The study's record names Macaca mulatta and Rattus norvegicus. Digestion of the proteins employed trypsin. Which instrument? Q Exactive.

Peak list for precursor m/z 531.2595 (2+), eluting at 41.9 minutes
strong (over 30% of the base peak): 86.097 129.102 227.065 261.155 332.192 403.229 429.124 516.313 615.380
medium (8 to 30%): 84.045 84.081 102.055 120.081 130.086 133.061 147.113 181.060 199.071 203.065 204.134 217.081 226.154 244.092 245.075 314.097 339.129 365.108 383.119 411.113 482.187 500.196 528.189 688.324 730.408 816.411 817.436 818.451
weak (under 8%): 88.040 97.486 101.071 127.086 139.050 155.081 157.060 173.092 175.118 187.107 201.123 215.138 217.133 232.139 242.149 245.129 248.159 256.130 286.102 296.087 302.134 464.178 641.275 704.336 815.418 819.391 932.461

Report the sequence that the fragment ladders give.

With a charge of 2+, the precursor at m/z 531.2595 amounts to 1060.504 Da as a neutral molecule.

Reading the y ions from the C-terminus, with water plus a proton (19.018) as the start:
y1 147.113: +128.095 = K
y2 204.134: +57.021 = G
y3 261.155: +57.021 = G
y4 332.192: +71.037 = A
y5 403.229: +71.037 = A
y6 516.313: +113.084 = L/I
y7 615.380: +99.067 = V
y8 730.408: +115.028 = D
y9 817.436: +87.028 = S
y10 932.461: +115.025 = D
Going from the last y ion to the whole peptide (MH+): 129.05 = E

The matched peptide is EDSDVLAAGGK, calculated mass 1060.504 Da. Telling L from I takes more than these masses.

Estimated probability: 99%
Interpreted peaks: y1+ 147.113 | y2+ 204.134 | y3+ 261.155 | y4+ 332.192 | y5+ 403.229 | y6+ 516.313 | y7+ 615.380 | y8+ 730.408 | y9+ 817.436 | y10+ 932.461 | b2+ 245.075 | y1-H2O+ 129.102 | y1-NH3+ 130.086 | y2-NH3+ 187.107 | b2-H2O+ 227.065 | b3-H2O+ 314.097 | b4-H2O+ 429.124 | b5-H2O+ 528.189 | b6-H2O+ 641.275 | a1+ 102.055 | a2+ 217.081 | int. DS 203.065 | int. SDV 302.134 | immonium E-H2O 84.045 | immonium K-NH3 84.081 | immonium L/I 86.097 | immonium D 88.040